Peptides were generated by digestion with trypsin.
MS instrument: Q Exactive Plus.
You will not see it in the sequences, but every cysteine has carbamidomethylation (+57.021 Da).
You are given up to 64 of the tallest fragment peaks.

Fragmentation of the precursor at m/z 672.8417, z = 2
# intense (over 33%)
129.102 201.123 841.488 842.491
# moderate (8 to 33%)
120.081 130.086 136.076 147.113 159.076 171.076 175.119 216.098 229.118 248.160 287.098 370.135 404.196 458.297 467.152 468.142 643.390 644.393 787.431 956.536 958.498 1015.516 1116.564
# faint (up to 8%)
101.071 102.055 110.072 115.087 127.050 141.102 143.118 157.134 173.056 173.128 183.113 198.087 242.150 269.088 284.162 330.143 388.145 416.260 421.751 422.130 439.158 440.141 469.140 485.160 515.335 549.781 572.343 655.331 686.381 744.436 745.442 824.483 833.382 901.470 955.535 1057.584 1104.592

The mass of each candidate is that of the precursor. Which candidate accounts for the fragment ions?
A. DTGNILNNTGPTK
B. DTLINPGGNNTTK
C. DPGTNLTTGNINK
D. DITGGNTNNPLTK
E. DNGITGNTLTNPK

Answer: D
Matching b and y ions: 3 for A, 3 for B, 1 for C, 11 for D and 4 for E.

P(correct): 99%
Peak labels:
mz,ion
129.102,y(1)-H2O
130.086,y(1)-NH3
147.113,y(1)
198.087,internal-TGG-H2O
201.123,a(2)
216.098,internal-TGG
229.118,b(2)
248.160,y(2)
330.143,internal-NTN
458.297,y(4)
549.781,y(11)-H2O++
572.343,y(5)
686.381,y(6)
787.431,y(7)
901.470,y(8)
958.498,y(9)
1015.516,y(10)
1116.564,y(11)